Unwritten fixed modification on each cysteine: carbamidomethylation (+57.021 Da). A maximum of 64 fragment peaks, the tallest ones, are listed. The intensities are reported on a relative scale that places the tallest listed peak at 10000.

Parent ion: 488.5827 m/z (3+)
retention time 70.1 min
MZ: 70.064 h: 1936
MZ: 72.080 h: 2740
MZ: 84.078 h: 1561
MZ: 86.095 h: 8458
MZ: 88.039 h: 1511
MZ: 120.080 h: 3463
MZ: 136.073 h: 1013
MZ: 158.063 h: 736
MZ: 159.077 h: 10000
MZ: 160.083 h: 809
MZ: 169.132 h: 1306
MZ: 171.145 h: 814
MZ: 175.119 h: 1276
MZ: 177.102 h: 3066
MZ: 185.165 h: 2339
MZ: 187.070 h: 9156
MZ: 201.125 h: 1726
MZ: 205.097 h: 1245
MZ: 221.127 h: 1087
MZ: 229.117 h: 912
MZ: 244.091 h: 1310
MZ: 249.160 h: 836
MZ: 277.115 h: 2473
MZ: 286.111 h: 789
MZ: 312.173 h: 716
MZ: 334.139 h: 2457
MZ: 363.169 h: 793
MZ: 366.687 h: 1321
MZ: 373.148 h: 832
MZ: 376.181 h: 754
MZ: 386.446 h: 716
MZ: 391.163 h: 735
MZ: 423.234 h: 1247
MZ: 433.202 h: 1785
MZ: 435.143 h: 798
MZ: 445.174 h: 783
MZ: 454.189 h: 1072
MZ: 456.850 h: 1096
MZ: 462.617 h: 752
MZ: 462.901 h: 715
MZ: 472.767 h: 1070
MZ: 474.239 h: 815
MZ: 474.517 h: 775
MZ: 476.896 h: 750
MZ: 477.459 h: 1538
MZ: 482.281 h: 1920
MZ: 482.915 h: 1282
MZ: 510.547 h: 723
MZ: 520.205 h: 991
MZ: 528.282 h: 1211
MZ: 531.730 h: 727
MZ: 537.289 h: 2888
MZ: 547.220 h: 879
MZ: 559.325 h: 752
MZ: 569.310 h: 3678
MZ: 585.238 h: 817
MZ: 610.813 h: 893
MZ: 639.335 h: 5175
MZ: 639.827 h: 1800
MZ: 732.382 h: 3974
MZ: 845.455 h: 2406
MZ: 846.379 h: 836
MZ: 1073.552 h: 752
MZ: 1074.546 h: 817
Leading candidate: DAGFEVIYSGLHR, very high, 99%
Mods: none; Calculated mass: 1462.7205 Da; Matched intensity: 73%; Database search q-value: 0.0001; From protein: Cobalamin B12-binding domain-containing protein (mcmB, I3R2R3); Position in protein: 35-47; Observed mass: 1462.726 Da; Order taken from the database: D1-A2, G10-L11
Assignments:
72.080 imm V
86.095 imm L/I
88.039 a1
120.080 imm F
136.073 imm Y
159.077 a2
175.119 y1
177.102 int GF-CO
187.070 b2
205.097 int GF
229.117 int EV
244.091 b3
277.115 int FE
312.173 y2
334.139 int GFE
366.687 y6^2
373.148 b4-H2O
376.181 int FEV
391.163 b4
423.234 y7^2
433.202 int GFEV
472.767 y8^2
482.281 y4
482.915 precursor-NH3^3
520.205 b5
528.282 y9-H2O^2
537.289 y9^2
569.310 y5
610.813 y10^2
639.335 y11^2
732.382 y6
845.455 y7
1073.552 y9
1074.546 y9 isotope

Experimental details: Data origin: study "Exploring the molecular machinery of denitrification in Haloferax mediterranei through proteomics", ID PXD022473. Taxonomy: Haloferax mediterranei ATCC 33500. Digested with trypsin. Fragmentation type: CID.